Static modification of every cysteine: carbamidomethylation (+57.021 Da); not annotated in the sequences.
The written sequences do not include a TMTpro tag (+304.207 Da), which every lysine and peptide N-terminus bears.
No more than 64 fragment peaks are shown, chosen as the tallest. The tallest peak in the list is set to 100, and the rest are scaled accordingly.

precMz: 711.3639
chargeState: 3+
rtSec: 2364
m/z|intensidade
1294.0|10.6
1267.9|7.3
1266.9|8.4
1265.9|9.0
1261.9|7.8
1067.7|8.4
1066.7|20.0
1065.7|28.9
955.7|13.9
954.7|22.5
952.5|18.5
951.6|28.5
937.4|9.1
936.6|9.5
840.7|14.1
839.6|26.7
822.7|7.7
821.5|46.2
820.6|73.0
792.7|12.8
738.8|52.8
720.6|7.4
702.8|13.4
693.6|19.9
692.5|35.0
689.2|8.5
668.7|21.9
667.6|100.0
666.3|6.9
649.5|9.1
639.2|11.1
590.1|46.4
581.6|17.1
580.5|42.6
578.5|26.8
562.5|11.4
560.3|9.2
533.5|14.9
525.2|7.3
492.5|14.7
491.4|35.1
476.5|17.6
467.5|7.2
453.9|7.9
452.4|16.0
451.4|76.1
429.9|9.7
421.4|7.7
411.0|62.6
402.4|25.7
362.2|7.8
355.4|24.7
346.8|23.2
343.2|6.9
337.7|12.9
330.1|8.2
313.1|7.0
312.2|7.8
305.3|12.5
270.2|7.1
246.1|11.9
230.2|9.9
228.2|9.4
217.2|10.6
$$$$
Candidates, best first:
1. GESNQMNLDTASEK	0.99
Modified residues: only the fixed ones | Calculated mass: 2131.0712 Da | Intensity explained: 65% | Bonds covered: 11 of 13 | Organism: Mus musculus | Measured neutral mass: 2131.070 Da | Order not fixed by the main ion series: G1-E2, T10-A11
Peak identities: b5++ (411.0), y1 (451.4), y1 isotope (452.4), b6++ (476.5), b2 (491.4), b2 isotope (492.5), b7++ (533.5), y2-H2O (562.5), b3 (578.5), y2 (580.5), y2 isotope (581.6), b8++ (590.1), y3-H2O (649.5), y3 (667.6), y3 isotope (668.7), b4 (692.5), b4 isotope (693.6), y4-H2O (720.6), b5 (820.6), y5 (839.6), y5 isotope (840.7), y6-H2O (936.6), b6 (951.6), b6 isotope (952.5), y6 (954.7), y6 isotope (955.7), b7 (1065.7), b7 isotope (1066.7)

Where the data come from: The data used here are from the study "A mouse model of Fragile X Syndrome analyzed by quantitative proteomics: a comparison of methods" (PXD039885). Source organism: Mus musculus. Sample conditions: material: cerebellum; tmt mix: wild type and Fmr1 knockout. Digest: trypsin. Mass spectrometer Orbitrap Eclipse, fragmentation HCD. MS2 resolution: low (0.5 m/z tolerance).